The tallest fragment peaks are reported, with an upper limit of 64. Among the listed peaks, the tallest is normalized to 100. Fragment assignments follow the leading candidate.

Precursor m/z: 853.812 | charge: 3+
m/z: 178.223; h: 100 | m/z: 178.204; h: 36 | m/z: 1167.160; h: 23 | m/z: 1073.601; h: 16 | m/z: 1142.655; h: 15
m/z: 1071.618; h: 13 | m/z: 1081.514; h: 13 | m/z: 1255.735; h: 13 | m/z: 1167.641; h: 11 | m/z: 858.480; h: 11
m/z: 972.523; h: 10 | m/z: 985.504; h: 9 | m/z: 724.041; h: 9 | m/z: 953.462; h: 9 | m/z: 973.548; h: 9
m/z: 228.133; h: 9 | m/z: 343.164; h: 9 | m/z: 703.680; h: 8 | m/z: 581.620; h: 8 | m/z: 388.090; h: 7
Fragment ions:
228.133 → b2
343.164 → b3
858.480 → b15(2+)
1071.618 → y10
1073.601 → y19(2+)
1142.655 → y11
1167.641 → b10
1255.735 → y12
Candidates, best first:
1. VQDASK[GG]LTPLHLAVQAGSEIIVR (90%)
Modified residues: a diglycine remnant of ubiquitin on K6
Molecular formula: C112H191N33O35
Calculated monoisotopic mass: 2558.4180 Da
Share of listed intensity explained: 29%
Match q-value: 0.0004
Protein match: Rabankyrin-5 (ANKFY1, Q9P2R3)
Protein positions: 901-923
Neutral mass: 2558.414 Da
Order taken from the database: V1-Q2, S5-L10, V14-Q15, A16-R23

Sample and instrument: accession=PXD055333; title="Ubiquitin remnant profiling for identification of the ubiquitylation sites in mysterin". Origin (species): Homo sapiens. Recorded for this sample: strain: HEK293T; material: cells; genotype: mysterin RING finger mutant (H4014N) overexpression; extract: K-ε-GG ubiquitin remnant peptide enrichment. Enzyme: trypsin. Which instrument and fragmentation? Orbitrap Fusion Lumos and HCD.